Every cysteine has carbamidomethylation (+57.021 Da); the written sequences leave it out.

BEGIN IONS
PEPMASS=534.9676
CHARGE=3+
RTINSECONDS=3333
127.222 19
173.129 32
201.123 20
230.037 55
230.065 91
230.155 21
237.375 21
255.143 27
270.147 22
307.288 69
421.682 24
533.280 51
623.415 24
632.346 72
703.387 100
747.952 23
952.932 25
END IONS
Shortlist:
1) VTSLSVEALAVNFPR (confidence 90%)
Mods: none
Molecular formula: C72H119N19O22
Share of listed intensity explained: 47%
Cleavages seen: 4 of 14
Residues whose order the peaks leave open: V1-T2, S3-L9, N12-R15
Peak identities: 173.13 is a2, 201.12 is b2, 255.14 is y2-NH3, 270.15 is b3-H2O, 533.28 is y4, 632.35 is y5, 703.39 is y6

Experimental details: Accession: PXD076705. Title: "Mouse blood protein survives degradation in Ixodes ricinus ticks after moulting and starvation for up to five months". In terms of species, the sample is from Ixodes ricinus. Recorded for this sample: material: whole tick protein extract (pooled ticks). Enzymatic digestion was performed using trypsin. Fragment spectra were generated by HCD and measured on Q Exactive HF.